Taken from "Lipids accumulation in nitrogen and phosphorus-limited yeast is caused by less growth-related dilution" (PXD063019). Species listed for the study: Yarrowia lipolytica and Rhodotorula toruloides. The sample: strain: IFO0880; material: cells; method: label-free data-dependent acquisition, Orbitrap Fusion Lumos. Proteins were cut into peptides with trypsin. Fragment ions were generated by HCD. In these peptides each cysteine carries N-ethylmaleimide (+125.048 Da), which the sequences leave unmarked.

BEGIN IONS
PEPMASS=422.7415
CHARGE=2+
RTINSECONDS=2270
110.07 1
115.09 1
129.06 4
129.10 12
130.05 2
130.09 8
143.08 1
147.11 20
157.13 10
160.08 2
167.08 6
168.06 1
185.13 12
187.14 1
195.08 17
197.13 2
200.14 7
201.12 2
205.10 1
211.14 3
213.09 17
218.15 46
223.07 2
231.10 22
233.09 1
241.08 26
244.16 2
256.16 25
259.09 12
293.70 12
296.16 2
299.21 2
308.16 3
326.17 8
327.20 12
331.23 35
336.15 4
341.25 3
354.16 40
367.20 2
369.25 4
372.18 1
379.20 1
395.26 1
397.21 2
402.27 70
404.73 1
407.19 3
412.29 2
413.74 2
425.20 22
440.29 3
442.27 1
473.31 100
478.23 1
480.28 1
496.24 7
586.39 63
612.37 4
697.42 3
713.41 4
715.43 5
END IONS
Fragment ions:
147.11: y1 +K
218.15: y2 +A
331.23: y3 +L
402.27: y4 +A
473.31: y5 +A
586.39: y6 +L
293.70: y6++
715.43: y7 +E
259.09: b2 +EE
372.18: b3 +L
129.10: y1-H2O
130.09: y1-NH3
200.14: y2-H2O
201.12: y2-NH3
697.42: y7-H2O
241.08: b2-H2O
354.16: b3-H2O
425.20: b4-H2O
496.24: b5-H2O
231.10: a2
413.74: precursor-H2O++
115.09: internal AA-CO
143.08: internal AA
157.13: internal LA-CO
185.13: internal LA
256.16: internal LAA
327.20: internal AALA
369.25: internal LAAL
Peptide matches:
1) EELAALAK [0.99]
Molecular formula: C37H65N9O13
Precursor mass error: -2.1 ppm
Explained intensity: 84%
Backbone bonds with an ion: 7 of 7
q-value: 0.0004
Neutral mass: 843.468 Da
Order not fixed by the main ion series: none